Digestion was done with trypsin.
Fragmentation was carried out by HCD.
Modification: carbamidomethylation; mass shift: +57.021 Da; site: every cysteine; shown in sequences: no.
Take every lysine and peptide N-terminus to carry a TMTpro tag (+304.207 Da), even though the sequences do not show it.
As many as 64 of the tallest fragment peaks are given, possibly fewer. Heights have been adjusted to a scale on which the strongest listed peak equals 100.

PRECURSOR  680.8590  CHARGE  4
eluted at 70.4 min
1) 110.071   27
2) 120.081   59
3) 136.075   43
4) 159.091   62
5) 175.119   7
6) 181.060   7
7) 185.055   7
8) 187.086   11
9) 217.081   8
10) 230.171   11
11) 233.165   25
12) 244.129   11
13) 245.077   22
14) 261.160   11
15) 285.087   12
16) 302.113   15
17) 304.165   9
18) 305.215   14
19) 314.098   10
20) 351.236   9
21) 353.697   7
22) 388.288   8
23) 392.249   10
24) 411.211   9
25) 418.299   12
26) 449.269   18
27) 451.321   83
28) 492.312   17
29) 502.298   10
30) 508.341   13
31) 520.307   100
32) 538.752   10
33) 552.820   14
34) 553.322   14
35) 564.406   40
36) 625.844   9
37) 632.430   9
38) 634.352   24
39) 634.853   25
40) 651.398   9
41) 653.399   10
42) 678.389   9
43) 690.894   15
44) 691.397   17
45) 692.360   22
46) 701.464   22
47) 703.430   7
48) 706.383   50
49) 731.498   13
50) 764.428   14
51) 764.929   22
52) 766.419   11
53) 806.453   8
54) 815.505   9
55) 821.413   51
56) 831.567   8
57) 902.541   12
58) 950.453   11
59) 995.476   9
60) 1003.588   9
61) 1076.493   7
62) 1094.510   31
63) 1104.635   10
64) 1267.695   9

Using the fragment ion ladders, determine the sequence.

In neutral form, the 4+ precursor at m/z 680.8590 has a mass of 2719.407 Da.

From the C-terminus, the y series, with water plus one proton (19.018) as its origin:
y1 451.321: +432.303 = K(+304.21)
y2 564.406: +113.085 = L/I
y3 701.464: +137.058 = H
y4 815.505: +114.041 = N
y5 902.541: +87.036 = S
y6 1003.588: +101.047 = T
y7 1104.635: +101.047 = T
y8 1267.695: +163.060 = Y
Last y -> MH+ (whole peptide): 1452.72 = residues not identified by this step

b ions in order from the N-terminus, measured from a proton (1.007):
b1 392.249: +391.242 = S with the terminal +304.21
b2 449.269: +57.020 = G
b3 520.307: +71.038 = A
b4 706.383: +186.076 = W
b5 821.413: +115.030 = D
b6 950.453: +129.040 = E
b8 1094.510: +144.057 = possibly G + S

From b 1094.510, y 1267.695 and the neutral mass: 359.22 = residues not identified by this step

Combined: SGAWDE<gap 144.057><gap 359.22>YTTSNHLK. These steps give only the mass of each gap. L is written for L/I.

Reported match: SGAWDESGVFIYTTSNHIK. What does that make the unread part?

The gap of 144.057 is SG, calculated 144.053.
The gap of 359.22 is VFI, calculated 359.221.
Calculated mass 2719.410 Da; observed 2719.407 Da.

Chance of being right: 0.99
Labelled peaks: 110.071 = immonium H, 120.081 = immonium F, 136.075 = immonium Y, 159.091 = immonium W, 217.081 = internal ES, 233.165 = internal FI-CO, 244.129 = internal SGV, 245.077 = internal DE, 261.160 = internal FI, 302.113 = internal WD, 304.165 = internal GVF, 305.215 = cleaved tag, 351.236 = y3++, 392.249 = b1, 449.269 = b2, 451.321 = y1, 492.312 = a3, 502.298 = y6++, 520.307 = b3, 552.820 = y7++, 553.322 = y7++ isotope, 564.406 = y2, 625.844 = y8-NH3++, 634.352 = y8++, 634.853 = y8++ isotope, 678.389 = a4, 690.894 = y9++, 691.397 = y9++ isotope, 701.464 = y3, 706.383 = b4, 764.428 = y10++, 764.929 = y10++ isotope, 815.505 = y4, 821.413 = b5, 902.541 = y5, 950.453 = b6, 1003.588 = y6, 1076.493 = b8-H2O, 1094.510 = b8, 1104.635 = y7, 1267.695 = y8